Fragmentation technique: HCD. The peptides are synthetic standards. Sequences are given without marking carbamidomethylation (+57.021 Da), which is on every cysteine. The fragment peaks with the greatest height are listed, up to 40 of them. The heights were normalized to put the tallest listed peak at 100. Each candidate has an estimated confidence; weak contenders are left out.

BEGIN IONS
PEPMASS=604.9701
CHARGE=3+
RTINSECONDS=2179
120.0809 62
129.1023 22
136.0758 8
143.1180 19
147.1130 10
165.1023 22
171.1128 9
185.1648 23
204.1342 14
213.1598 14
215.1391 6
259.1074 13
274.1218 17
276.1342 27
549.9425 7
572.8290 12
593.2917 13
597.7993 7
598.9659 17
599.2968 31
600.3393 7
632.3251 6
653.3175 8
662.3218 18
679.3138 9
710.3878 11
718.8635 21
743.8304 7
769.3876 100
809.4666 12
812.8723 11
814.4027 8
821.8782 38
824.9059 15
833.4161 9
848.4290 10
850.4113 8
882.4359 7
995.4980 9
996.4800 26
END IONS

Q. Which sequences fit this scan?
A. FQTLEQAFECNKIGK
How sure: 0.99
Other possibilities: none in contention

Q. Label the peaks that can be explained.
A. 769.3876: y13++ | 120.0809: imm(F) | 599.2968: p-NH3+++ | 276.1342: b2 | 129.1023: y1-H2O | 718.8635: y12++ | 143.1180: IG-CO internal | 662.3218: y11++ | 598.9659: p-H2O+++ | 204.1342: y2 | 259.1074: b2-NH3 | 147.1130: y1 | 848.4290: y7 | 833.4161: y14++ | 995.4980: y8 | 171.1128: IG internal | 653.3175: y11-H2O++ | 597.7993: y10++ | 215.1391: TL internal

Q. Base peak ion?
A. The identity of the m/z 769.3876 peak is y13++: the last 13 residues (TLEQAFECNKIGK), charge 2+.

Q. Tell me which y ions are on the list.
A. y1, y2, y7, y8, y10, y11, y12, y13 and y14.